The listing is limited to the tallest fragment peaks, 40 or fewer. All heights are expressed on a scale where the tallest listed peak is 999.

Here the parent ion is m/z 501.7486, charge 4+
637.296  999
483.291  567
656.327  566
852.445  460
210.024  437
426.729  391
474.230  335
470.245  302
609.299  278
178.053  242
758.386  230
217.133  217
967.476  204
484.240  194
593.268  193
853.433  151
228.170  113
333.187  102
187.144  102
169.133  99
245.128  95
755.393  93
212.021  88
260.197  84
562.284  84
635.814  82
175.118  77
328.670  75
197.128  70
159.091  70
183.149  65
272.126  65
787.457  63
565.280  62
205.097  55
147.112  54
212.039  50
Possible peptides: {"TRDTYPFGVDPVWHGTR": "99%"}
Modifications: none | Calculated monoisotopic mass: 2002.9650 Da | Mass error: +0.2 ppm | Bonds covered: 11 of 16 | Order not fixed by the main ion series: T1-T4, G8-V9, G15-T16
Interpreted peaks:
637.296 b5
656.327 y5
852.445 y7
426.729 y7 2+
474.230 b4
470.245 y4
609.299 a5
217.133 internal-PF-CO
967.476 y8
484.240 y8 2+
333.187 y3
169.133 internal-PV-CO
245.128 internal-PF
755.393 y6
562.284 y10 2+
635.814 y11 2+
175.118 y1
328.670 y5 2+
197.128 internal-PV
159.091 immonium W
272.126 internal-GVD
205.097 internal-FG

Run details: The sample was taken from Arabidopsis thaliana. The sample: strain: Col-0; material: flower buds. Cleaved with trypsin. Spectra were acquired on Q Exactive.